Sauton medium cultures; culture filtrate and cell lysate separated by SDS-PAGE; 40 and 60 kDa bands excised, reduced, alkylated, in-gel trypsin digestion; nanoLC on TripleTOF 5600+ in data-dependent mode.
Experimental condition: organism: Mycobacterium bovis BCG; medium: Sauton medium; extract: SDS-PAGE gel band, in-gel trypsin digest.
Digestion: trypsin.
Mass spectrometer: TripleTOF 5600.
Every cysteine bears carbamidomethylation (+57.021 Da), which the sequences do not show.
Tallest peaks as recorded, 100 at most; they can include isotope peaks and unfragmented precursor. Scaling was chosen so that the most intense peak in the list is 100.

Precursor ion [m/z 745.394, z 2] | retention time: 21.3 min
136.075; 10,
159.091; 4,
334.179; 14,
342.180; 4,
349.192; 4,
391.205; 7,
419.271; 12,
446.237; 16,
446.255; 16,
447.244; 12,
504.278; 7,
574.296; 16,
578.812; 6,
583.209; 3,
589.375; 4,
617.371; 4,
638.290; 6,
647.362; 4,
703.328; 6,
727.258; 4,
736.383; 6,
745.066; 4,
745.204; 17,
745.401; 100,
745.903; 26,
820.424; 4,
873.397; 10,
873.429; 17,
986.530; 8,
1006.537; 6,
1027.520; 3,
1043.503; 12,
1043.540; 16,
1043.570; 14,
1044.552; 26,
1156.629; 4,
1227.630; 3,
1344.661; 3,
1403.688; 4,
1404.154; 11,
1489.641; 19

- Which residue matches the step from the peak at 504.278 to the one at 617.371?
  With a residue mass of 113.084, leucine or isoleucine (L/I) matches the gap of 113.093.

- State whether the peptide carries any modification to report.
  Nope.

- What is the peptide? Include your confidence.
  LGYIGLGNQGAPMAK
Confidence in the match: 99%

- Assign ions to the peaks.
  136.08,imm(Y)
334.18,b_3
342.18,int. GLGN
349.19,y_3
446.24,y_4
504.28,b_5
574.30,y_6
578.81,y_12++
589.38,a_6
617.37,b_6
736.38,parent-H2O++
745.40,parent++
745.90,parent++ 13C
873.43,y_9
986.53,y_10
1027.52,b_11-NH3
1043.54,y_11
1044.55,b_11
1156.63,y_12

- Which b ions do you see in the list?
  b3, b5, b6 and b11.

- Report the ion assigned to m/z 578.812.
  The ion y_12++ accounts for m/z 578.812: the last 12 residues (IGLGNQGAPMAK), charge 2+.

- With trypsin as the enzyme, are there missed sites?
  There are none.

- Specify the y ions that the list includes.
  y3, y4, y6, y9, y10, y11 and y12.